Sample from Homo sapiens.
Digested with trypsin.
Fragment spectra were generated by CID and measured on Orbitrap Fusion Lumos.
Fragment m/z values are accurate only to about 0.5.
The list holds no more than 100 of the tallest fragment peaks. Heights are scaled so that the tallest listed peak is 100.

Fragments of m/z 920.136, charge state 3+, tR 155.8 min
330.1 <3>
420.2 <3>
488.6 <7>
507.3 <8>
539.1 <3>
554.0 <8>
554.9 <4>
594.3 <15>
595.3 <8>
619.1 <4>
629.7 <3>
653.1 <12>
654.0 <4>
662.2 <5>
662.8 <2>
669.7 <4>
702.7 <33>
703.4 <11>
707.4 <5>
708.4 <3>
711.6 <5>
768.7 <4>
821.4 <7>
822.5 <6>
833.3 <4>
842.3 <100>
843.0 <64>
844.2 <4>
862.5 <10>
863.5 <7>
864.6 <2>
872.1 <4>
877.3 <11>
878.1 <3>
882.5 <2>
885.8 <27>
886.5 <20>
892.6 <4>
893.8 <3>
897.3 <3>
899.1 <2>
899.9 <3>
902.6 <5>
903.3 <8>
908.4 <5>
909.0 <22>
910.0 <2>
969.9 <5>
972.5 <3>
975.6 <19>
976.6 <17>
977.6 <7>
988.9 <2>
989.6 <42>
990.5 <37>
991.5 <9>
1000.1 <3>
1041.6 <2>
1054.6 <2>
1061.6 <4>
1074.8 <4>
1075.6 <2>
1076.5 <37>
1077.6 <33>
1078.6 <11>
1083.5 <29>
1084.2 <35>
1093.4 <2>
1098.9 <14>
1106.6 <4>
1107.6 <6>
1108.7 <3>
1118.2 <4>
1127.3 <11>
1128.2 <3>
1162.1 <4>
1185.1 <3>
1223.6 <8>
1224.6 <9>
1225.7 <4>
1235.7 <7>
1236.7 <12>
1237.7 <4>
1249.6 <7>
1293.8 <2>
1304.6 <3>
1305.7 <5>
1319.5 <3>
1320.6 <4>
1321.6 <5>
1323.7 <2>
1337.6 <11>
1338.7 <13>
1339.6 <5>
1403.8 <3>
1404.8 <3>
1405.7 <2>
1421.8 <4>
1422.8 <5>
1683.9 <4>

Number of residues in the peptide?
The peptide is 23 residues long.

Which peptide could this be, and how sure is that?
(tmt)-YLQDLLMESVNFSPANLSSTGSR, 99%

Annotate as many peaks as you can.
842.3 -> b12²⁺, 989.6 -> y10, 1076.5 -> y11, 1083.5 -> b17²⁺, 885.8 -> b13²⁺, 975.6 -> b6, 594.3 -> y6, 1127.3 -> y21²⁺, 1337.6 -> y13, 862.5 -> b5, 1223.6 -> y12, 507.3 -> y5, 595.3 -> y6 isotope, 821.4 -> y8, 863.5 -> b5 isotope, 1235.7 -> b8, 707.4 -> y7, 1305.7 -> b9-NH3, 1421.8 -> b10, 1106.6 -> b7, 1404.8 -> b10-NH3, 420.2 -> y4, 972.5 -> y10-NH3, 708.4 -> y7 isotope, 1403.8 -> b10-H2O, 1405.7 -> b10-NH3 isotope

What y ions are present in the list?
y4, y5, y6, y7, y8, y10, y11, y12, y13 and y21.

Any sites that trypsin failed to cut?
The peptide contains none.